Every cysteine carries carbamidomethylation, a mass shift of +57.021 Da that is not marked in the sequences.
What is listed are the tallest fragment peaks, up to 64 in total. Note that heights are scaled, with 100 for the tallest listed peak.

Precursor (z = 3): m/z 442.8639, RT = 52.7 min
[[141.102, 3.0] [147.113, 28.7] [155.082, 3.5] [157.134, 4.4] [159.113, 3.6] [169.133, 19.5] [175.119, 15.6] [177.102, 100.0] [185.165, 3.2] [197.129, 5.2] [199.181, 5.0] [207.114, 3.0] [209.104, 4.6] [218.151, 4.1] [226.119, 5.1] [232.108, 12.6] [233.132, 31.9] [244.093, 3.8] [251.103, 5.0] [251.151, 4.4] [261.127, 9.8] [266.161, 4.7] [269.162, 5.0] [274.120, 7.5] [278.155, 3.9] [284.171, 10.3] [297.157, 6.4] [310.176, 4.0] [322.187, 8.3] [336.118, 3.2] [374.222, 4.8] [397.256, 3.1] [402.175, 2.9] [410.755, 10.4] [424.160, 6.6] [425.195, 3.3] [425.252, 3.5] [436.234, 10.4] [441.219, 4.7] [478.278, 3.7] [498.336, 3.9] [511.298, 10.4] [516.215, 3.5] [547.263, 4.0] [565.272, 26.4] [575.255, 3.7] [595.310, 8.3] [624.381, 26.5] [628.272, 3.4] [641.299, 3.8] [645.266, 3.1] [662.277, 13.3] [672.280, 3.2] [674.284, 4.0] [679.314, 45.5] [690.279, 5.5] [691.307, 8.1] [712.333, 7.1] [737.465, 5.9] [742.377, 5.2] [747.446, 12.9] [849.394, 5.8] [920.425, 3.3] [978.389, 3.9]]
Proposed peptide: AGDYAHAAEYMK - very likely, 90%
Explained intensity: 13% | Bond coverage: 9 of 11 | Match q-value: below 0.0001 | Protein: mRNA cap guanine-N(7) methyltransferase (Rnmt, Q5U2U7) | Residues whose order the peaks leave open: G2-D3, A8-E9
Peaks accounted for:
y1+	147.113
b3+	244.093
y2-NH3+	261.127
y2+	278.155
y7++	425.195
y3+	441.219
b10-H2O++	516.215
y11++	628.272
y5+	641.299
y6+	712.333
y7+	849.394
y8+	920.425
Likely interfering peptide: M[+15.9949]LLNLHK (2+), giving y2+ 284.171, y3+ 397.256, y4+ 511.298, y5+ 624.381, y6+ 737.465

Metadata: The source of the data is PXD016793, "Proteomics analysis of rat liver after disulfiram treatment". The sample derives from Rattus norvegicus. Sample details: strain: Sprague-Dawley; material: liver; treatment: none (standard diet alone); dose: 0 mg/kg body weight; medium: standard diet; time: 12 weeks. Proteins were cut into peptides with trypsin. Setup: Q Exactive, HCD.